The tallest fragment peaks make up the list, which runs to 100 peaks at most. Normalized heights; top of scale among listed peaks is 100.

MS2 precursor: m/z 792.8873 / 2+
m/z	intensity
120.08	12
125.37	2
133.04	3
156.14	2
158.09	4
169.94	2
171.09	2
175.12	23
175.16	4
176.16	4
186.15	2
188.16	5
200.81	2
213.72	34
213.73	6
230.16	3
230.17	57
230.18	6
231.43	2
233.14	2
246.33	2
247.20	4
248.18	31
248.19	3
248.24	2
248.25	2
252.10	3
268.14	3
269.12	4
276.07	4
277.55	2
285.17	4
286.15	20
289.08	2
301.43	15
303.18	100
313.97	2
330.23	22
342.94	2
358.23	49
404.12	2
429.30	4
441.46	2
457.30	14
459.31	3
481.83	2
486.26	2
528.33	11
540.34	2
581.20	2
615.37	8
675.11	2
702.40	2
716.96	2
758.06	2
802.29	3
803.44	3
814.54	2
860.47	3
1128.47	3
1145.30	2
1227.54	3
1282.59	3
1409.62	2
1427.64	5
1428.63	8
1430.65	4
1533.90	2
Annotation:
175.12 → y1
303.18 → y2
1128.47 → y10
1227.54 → y11
358.23 → b1
457.30 → b2
528.33 → b3
615.37 → b4
702.40 → b5
803.44 → b6
860.47 → b7
1282.59 → b10
158.09 → y1-NH3
285.17 → y2-H2O
286.15 → y2-NH3
330.23 → a1
429.30 → a2
276.07 → internal C[Carbamidomethyl]D
404.12 → internal C[Carbamidomethyl]DQ
120.08 → imm F
133.04 → imm C(cam)
230.17 → cleaved tag
Best match: [TMT6plex]-QVASSTGFC[Carbamidomethyl]DQR (prob. 99%)
Modified residues: a TMT 6/10/11-plex tag on the N-terminus and carbamidomethylation on C9 | Calculated mass: 1583.7565 Da | Precursor error: +2.2 ppm | Matched intensity: 64% | Bond coverage: 9 of 11 | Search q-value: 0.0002 | Taxon: Mus musculus | Observed mass: 1583.760 Da

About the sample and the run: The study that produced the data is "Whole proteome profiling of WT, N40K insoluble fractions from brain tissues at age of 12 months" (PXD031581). The analysed material came from Mus musculus. Sample details: run type: fraction series; material: hippocampus; time: 12 months of age; extract: RIPA-insoluble fraction (8 M urea, 2% SDS); tmt mix: wild type and N40K transgenic; fraction: 35. Proteins were subjected to digestion with trypsin. Mass spectrometer Q Exactive HF, fragmentation HCD.